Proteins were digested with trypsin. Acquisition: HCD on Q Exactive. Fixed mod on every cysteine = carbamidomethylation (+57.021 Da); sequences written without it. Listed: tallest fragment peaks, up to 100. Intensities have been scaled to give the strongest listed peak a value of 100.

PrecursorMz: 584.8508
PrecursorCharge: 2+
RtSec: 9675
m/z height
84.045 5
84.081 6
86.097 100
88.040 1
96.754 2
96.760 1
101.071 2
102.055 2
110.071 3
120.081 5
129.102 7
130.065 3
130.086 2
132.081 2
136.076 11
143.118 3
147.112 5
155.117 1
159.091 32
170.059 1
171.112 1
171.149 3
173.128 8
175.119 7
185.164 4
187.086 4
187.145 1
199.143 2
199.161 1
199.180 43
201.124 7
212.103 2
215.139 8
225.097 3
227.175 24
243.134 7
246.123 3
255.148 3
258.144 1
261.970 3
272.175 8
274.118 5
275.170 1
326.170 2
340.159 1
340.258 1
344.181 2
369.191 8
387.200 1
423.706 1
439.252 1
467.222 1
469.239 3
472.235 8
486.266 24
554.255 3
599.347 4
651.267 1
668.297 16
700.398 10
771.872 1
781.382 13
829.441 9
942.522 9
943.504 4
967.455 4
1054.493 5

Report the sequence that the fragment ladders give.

The precursor is at m/z 584.8508, its charge is 2+, and its neutral mass is 1167.687 Da.

y ladder as read from the C-terminus, with water plus a proton (19.018) as the base:
y1 147.112: +128.094 = K
y2 275.170: +128.058 = Q
y4 486.266: +211.096 = a gap that could be N + P
y5 599.347: +113.081 = L/I
y6 700.398: +101.051 = T
y7 829.441: +129.043 = E
y8 942.522: +113.081 = L/I
Delta mass, final y ion to intact peptide (MH+): 226.17 = tentatively L/I + L/I

b ladder from the N-terminus, baseline proton = 1.007:
b2 227.175: +226.168 = tentatively L/I + L/I
b3 340.258: +113.083 = L/I

Combined: <226.168>LETL<211.096>QK. These steps give only the mass of each gap. Each L may be isoleucine.

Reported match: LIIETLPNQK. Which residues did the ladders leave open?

226.168 = LI (calculated 226.168)
211.096 = PN (calculated 211.096)
Its calculated mass is 1167.686 Da, and the precursor gives 1167.687.

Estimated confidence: secure
Ions assigned:
86.10: imm(L/I)
199.18: a2
227.18: b2
486.27: y4
700.40: y6
942.52: y8
829.44: y7
215.14: internal TL
129.10: y1-18
243.13: internal IE
84.08: imm(K-17)
84.05: imm(E-18)
147.11: y1
599.35: y5
469.24: y4-17
344.18: internal IET
130.09: y1-17
102.06: imm(E)
101.07: imm(Q)
212.10: internal PN
326.17: internal IET-18
187.15: internal TL-28
275.17: y2
340.16: internal PNQ
340.26: b3
258.14: y2-17
Another precursor seems to contribute: ISWINSYER (2+), giving y1 175.12, b2 201.12, b3 387.20, y3 467.22, y4 554.26, y5 668.30, y6 781.38, y7 967.46, y8 1054.49